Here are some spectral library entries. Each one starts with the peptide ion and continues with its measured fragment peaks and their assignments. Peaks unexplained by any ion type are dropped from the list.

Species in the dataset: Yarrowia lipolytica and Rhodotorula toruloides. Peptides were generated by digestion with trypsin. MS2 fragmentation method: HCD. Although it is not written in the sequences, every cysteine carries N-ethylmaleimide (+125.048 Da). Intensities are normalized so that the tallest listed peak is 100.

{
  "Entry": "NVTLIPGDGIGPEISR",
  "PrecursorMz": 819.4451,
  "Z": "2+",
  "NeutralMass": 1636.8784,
  "moz": [186.124, 187.144, 214.119, 215.139, 297.156, 315.167, 328.224, 410.240, 428.251, 513.341, 523.324, 524.309, 541.336, 549.285, 601.331, 605.826, 658.353, 828.458, 943.485, 1000.505, 1079.551, 1080.535, 1097.558, 1210.641, 1323.726, 1424.771],
  "intensity": [7, 1, 9, 3, 15, 6, 2, 24, 11, 2, 1, 2, 5, 6, 1, 2, 4, 11, 1, 3, 2, 1, 100, 10, 4, 5],
  "assignment": ["a2", "TL-CO internal", "b2", "TL internal", "b3-H2O", "b3", "TLI internal", "b4-H2O", "b4", "a5", "b5-H2O", "b5-NH3", "b5", "y11²⁺", "y5", "y12²⁺", "y6", "y8", "y9", "y10", "y11-H2O", "y11-NH3", "y11", "y12", "y13", "y14"]
}
Confidence: almost certain, 99%

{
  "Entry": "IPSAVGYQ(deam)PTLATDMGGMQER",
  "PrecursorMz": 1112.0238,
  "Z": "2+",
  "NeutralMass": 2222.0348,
  "moz": [175.119, 183.149, 211.144, 238.118, 256.129, 298.177, 341.218, 351.203, 355.198, 369.213, 412.220, 440.287, 468.281, 525.302, 575.282, 660.372, 677.306, 688.367, 703.823, 789.413, 808.344, 817.408, 923.371, 1024.416, 1055.484, 1095.454, 1103.018, 1208.538, 1309.582, 1388.624, 1406.639, 1535.677, 1698.745, 1755.764, 1854.826],
  "intensity": [4, 5, 4, 6, 12, 5, 4, 4, 19, 12, 5, 11, 13, 5, 7, 6, 7, 7, 5, 3, 21, 23, 5, 13, 15, 18, 8, 7, 5, 3, 100, 25, 10, 38, 8],
  "assignment": ["y1", "a2", "b2", "PSA-H2O internal", "PSA internal", "b3", "a4", "b4-H2O", "PSAV internal", "b4", "PSAVG internal", "a5", "b5", "b6", "PSAVGY internal", "a7", "y6", "b7", "y13²⁺", "a8", "y7", "b8", "y8", "y9", "y20²⁺", "y10", "p-H2O²⁺", "y11", "y12", "y13-H2O", "y13", "y14", "y15", "y16", "y17"]
}
Confidence: almost certain, 99%

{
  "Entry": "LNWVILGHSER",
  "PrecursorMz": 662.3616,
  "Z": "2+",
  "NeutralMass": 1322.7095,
  "moz": [159.091, 175.118, 200.139, 211.107, 228.134, 286.155, 301.129, 391.194, 397.188, 400.197, 406.224, 414.214, 455.759, 485.286, 496.255, 513.282, 528.254, 540.284, 548.798, 585.274, 605.821, 626.366, 653.356, 653.850, 698.359, 794.416, 811.442, 910.511, 1096.590],
  "intensity": [32, 10, 4, 7, 34, 9, 6, 8, 4, 7, 4, 41, 4, 6, 7, 21, 12, 4, 25, 65, 11, 9, 6, 11, 65, 5, 100, 52, 33],
  "assignment": ["imm W", "y1", "a2", "b2-NH3", "b2", "y2-H2O", "NW internal", "y3", "b3-NH3", "NWV internal", "y7²⁺", "b3", "y8²⁺", "a4", "b4-NH3", "b4", "y4", "y9-NH3²⁺", "y9²⁺", "y5", "y10²⁺", "b5", "p-H2O²⁺", "p-NH3²⁺", "y6", "y7-NH3", "y7", "y8", "y9"]
}
Confidence: almost certain, 99%